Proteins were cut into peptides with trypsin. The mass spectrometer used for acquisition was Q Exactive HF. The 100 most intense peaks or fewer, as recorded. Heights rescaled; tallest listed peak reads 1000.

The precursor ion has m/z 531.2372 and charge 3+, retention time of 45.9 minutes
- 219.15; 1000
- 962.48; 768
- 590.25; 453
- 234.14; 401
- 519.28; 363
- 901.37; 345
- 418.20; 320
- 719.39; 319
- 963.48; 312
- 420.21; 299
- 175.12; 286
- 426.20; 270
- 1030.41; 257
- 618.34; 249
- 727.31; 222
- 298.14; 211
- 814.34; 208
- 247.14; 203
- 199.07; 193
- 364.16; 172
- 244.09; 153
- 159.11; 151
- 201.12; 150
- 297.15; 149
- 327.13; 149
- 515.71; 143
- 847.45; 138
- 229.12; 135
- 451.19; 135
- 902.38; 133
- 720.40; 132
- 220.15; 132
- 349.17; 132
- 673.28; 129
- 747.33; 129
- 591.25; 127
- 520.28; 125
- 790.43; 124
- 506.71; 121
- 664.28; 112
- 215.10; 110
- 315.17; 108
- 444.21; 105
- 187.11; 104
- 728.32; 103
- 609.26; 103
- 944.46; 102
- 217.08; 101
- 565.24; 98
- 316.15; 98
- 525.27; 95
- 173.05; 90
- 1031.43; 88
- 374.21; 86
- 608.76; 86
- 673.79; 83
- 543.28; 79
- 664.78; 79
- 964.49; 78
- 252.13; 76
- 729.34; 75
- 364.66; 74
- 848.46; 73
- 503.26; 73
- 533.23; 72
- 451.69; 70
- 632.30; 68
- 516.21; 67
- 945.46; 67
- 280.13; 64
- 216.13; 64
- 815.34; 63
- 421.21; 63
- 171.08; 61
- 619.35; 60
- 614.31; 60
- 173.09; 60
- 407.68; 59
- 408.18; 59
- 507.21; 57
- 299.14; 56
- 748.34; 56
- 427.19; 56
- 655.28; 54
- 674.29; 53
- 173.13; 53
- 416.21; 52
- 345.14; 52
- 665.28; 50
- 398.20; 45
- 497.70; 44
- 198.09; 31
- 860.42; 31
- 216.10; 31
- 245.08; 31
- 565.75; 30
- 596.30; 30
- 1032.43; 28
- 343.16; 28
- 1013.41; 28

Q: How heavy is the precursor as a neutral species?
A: Neutral mass: 1590.690 Da; formula: (m/z − 1.00728) × 3.

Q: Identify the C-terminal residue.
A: Arginine (R).

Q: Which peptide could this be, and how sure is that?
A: FVESVESSHGDQDR
How sure: 0.99

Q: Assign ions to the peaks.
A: y1 at 175.12, a2 at 219.15, a2 iso1 at 220.15, b2 at 247.14, internal-VES-H2O at 298.14, internal-VES at 316.15, y6 2+ at 364.16, y6 2+ iso1 at 364.66, y7 2+ at 407.68, y3 at 418.20, y8 2+ at 451.19, y8 2+ iso1 at 451.69, y9-H2O 2+ at 506.71, y9-H2O 2+ iso1 at 507.21, y9 2+ at 515.71, y9 2+ iso1 at 516.21, y4 at 533.23, y10 2+ at 565.24, y10 2+ iso1 at 565.75, y5 at 590.25, y5 iso1 at 591.25, y11 2+ at 608.76, y11 2+ iso1 at 609.26, y12-H2O 2+ at 664.28, y12-H2O 2+ iso1 at 664.78, y12-H2O 2+ iso2 at 665.28, y12 2+ at 673.28, y12 2+ iso1 at 673.79, y12 2+ iso2 at 674.29, y6 at 727.31, y6 iso1 at 728.32, y7 at 814.34, y7 iso1 at 815.34, y8 at 901.37, y8 iso1 at 902.38, y9 at 1030.41